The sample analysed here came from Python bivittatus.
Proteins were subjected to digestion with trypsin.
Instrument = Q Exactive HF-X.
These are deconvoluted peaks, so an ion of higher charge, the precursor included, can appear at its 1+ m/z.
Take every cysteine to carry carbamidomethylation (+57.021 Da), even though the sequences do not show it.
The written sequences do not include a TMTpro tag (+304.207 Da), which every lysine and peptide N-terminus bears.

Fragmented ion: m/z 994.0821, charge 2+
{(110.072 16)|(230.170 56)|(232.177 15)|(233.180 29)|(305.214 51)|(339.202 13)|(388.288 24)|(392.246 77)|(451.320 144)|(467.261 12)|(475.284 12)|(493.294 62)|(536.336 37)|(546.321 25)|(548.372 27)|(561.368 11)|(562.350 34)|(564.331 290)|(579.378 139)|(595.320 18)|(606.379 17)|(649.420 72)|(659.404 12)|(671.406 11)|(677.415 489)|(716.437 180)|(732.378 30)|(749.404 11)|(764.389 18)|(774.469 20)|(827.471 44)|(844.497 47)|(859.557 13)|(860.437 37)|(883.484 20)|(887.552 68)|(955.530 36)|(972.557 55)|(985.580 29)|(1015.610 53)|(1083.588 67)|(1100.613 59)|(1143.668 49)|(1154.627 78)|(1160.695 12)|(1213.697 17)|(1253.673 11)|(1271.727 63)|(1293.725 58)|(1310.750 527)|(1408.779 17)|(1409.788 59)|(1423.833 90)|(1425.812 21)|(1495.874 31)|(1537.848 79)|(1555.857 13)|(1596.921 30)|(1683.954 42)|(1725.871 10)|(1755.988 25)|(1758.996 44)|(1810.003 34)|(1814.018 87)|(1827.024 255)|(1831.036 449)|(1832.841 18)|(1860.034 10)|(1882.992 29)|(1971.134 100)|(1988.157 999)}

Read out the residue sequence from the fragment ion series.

Precursor (2+) at m/z 994.0821: neutral mass 1986.150 Da.

y ions read from the C-terminal end; the starting point is water plus a proton (19.018):
y1 451.320: +432.302 = K(+304.21)
y2 579.378: +128.058 = Q
y3 716.437: +137.059 = H
y4 844.497: +128.060 = Q
y5 972.557: +128.060 = Q
y6 1100.613: +128.056 = Q
y7 1213.697: +113.084 = L/I
y8 1310.750: +97.053 = P
y9 1423.833: +113.083 = L/I
Spacing between the final y ion and MH+: 563.32 = perhaps C(+57.02) + V, or M + Q, after taking off the terminal +304.21 (order unknown)

b fragments, read from the N-terminus, starting with one proton (1.007):
b1 392.246: +391.239 = S with the terminal +304.21
b2 493.294: +101.048 = T
b3 564.331: +71.037 = A
b4 677.415: +113.084 = L/I
b5 774.469: +97.054 = P
b6 887.552: +113.083 = L/I
b7 1015.610: +128.058 = Q
b8 1143.668: +128.058 = Q
b9 1271.727: +128.059 = Q
b10 1408.779: +137.052 = H
Beyond the last b ion, up to the whole peptide (MH+, less water): 560.37 = perhaps K(+304.21) + Q (order unknown)

Matched peptide: STALPIQQQHQK. Calculated mass: 1986.151 Da. These steps cannot tell L from I.

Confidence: confident
Fragment annotation: 451.320 = y1, 579.378 = y2, 716.437 = y3, 844.497 = y4, 972.557 = y5, 1100.613 = y6, 1213.697 = y7, 1310.750 = y8, 1423.833 = y9, 392.246 = b1, 493.294 = b2, 564.331 = b3, 677.415 = b4, 774.469 = b5, 887.552 = b6, 1015.610 = b7, 1143.668 = b8, 1271.727 = b9, 1408.779 = b10, 561.368 = y2-18, 562.350 = y2-17, 827.471 = y4-17, 955.530 = y5-17, 1083.588 = y6-17, 1293.725 = y8-17, 475.284 = b2-18, 546.321 = b3-18, 659.404 = b4-18, 536.336 = a3, 649.420 = a4, 859.557 = a6, 339.202 = internal PIQ, 467.261 = internal PIQQ, 595.320 = internal PIQQQ, 732.378 = internal PIQQQH, 110.072 = imm. H, 305.214 = cleaved tag